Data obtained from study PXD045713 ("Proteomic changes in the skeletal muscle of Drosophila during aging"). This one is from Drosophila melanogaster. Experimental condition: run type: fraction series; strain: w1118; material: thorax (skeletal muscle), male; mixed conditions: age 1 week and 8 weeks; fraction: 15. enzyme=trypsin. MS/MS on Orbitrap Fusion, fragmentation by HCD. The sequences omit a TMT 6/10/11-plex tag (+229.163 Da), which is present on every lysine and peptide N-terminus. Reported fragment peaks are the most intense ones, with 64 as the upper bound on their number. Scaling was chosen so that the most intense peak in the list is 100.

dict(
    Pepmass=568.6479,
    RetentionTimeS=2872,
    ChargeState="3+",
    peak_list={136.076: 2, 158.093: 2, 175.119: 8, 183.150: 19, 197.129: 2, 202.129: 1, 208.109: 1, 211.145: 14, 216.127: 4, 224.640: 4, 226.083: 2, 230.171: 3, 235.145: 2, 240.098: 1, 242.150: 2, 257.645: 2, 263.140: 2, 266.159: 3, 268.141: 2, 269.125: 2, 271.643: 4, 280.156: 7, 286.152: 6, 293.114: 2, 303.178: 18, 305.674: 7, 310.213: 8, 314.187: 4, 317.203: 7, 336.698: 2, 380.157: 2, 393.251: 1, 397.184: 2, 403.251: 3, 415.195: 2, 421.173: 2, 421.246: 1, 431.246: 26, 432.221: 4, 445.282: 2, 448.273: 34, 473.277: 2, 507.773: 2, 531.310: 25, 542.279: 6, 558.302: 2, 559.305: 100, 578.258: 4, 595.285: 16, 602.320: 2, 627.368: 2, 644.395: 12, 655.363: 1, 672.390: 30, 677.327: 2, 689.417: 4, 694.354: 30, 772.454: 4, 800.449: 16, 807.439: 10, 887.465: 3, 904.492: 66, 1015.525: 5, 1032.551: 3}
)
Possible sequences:
1. SNQLQPIVYEQR	secure
Mods: only the fixed ones
Molecular formula: C72[13C]4H123N20[15N]O23
Monoisotopic mass: 1702.9205 Da
Precursor error: +0.8 ppm
Cleavages seen: 11 of 11
Residues whose order the peaks leave open: none
Labelled peaks:
ion	m/z
imm. Y	136.08
y1-NH3	158.09
y1	175.12
int. PI-CO	183.15
int. PI	211.15
cleaved tag	230.17
int. VY-CO	235.15
int. QL	242.15
int. VY	263.14
y2-NH3	286.15
int. YE	293.11
y2	303.18
int. PIV	310.21
b1	317.20
a2	403.25
y3-NH3	415.20
int. YEQ	421.17
b2	431.25
y3	432.22
int. PIVY	473.28
y8-H2O^2+	507.77
a3	531.31
b3-NH3	542.28
b3	559.31
y4-NH3	578.26
y4	595.29
int. PIVYE	602.32
a4	644.40
b4-NH3	655.36
b4	672.39
y5-NH3	677.33
y5	694.35
a5	772.45
b5	800.45
y6	807.44
y7-NH3	887.47
y7	904.49
y8-NH3	1015.53
y8	1032.55